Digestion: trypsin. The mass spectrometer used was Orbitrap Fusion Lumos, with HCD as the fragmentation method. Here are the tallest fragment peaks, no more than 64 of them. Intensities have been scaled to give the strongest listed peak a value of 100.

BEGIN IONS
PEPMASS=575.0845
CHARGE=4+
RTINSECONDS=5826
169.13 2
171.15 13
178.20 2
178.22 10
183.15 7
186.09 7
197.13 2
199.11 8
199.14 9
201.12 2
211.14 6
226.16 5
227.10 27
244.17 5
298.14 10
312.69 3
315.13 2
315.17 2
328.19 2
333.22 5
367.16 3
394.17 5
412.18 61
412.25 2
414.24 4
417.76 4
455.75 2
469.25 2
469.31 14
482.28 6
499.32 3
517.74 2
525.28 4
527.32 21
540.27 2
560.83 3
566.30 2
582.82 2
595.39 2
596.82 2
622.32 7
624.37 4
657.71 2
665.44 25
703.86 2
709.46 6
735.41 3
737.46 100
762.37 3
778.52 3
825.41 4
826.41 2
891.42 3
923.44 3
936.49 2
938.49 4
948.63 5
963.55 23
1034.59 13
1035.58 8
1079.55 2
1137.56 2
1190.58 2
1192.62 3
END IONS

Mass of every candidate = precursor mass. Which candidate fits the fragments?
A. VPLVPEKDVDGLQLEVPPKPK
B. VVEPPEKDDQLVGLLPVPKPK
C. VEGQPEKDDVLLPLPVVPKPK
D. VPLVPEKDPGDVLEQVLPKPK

B
Matched b and y ions: 6 for A, 9 for B, 3 for C and 4 for D.

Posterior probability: 99%
Fragment matches: 171.15 = a2+, 199.14 = b2+, 226.16 = y2-H2O+, 244.17 = y2+, 328.19 = b3+, 333.22 = y6++, 469.31 = y4+, 665.44 = y6+, 703.86 = b13++, 778.52 = y7+, 948.63 = y9+